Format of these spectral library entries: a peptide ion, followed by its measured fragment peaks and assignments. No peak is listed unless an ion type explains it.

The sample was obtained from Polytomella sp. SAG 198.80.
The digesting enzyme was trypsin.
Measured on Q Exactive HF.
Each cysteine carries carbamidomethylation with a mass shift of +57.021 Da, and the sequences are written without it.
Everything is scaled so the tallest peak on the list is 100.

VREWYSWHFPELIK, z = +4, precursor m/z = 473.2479
110.071  9 (Imm-H)
120.081  21 (b2-17(2+))
129.102  11 (y1-18)
136.075  32 (Imm-Y)
147.113  14 (y1)
159.091  16 (Imm-W)
227.104  10 (int. PE)
239.150  9 (b2-17)
246.124  5 (int. SW-28)
256.176  11 (b2)
257.140  4 (int. HF-28)
274.117  5 (int. SW)
285.135  14 (int. HF)
324.144  5 (int. WH)
340.187  21 (int. PEL)
357.224  14 (a3)
373.281  6 (y3)
385.213  28 (b3)
393.166  10 (int. SWH-18)
411.176  27 (int. SWH)
442.253  43 (y7(2+))
453.270  10 (int. PELI)
487.254  11 (int. FPEL)
558.247  19 (int. SWHF)
563.766  11 (b8-18(2+))
571.298  100 (b4)
599.380  84 (y5)
746.441  74 (y6)
883.492  27 (y7)
Confidence: almost certain, 99%

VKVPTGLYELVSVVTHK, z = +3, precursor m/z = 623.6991
102.055  4 (Imm-E)
110.071  8 (Imm-H)
129.102  39 (y1-18)
136.075  31 (Imm-Y)
147.113  11 (y1)
169.133  10 (int. VP-28)
197.129  12 (int. VP)
201.123  9 (int. VT)
211.145  6 (b2-17)
228.171  14 (b2)
284.170  11 (y2)
327.239  18 (b3)
369.211  10 (int. PTGL)
385.218  17 (y3)
484.287  31 (y4)
583.353  21 (y5)
661.317  55 (int. PTGLYE)
670.385  100 (y6)
769.450  86 (y7)
771.918  34 (y14(2+))
882.539  74 (y8)
1011.573  49 (y9)
Confidence: almost certain, 99%

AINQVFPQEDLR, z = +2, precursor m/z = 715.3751
120.081  2 (Imm-F)
157.133  2 (a2)
175.118  3 (y1)
185.128  2 (b2)
200.138  1 (int. IN-28)
228.133  1 (int. IN)
243.108  6 (int. NQ)
288.202  8 (y2)
299.172  2 (b3)
342.175  3 (int. NQV)
403.229  1 (y3)
427.229  3 (b4)
470.189  1 (int. PQED)
526.304  1 (b5)
583.268  1 (int. PQEDL)
660.327  2 (y5)
757.381  72 (y6)
887.428  6 (y7-17)
904.449  100 (y7)
1003.515  43 (y8)
1131.580  11 (y9)
1245.615  19 (y10)
Confidence: almost certain, 99%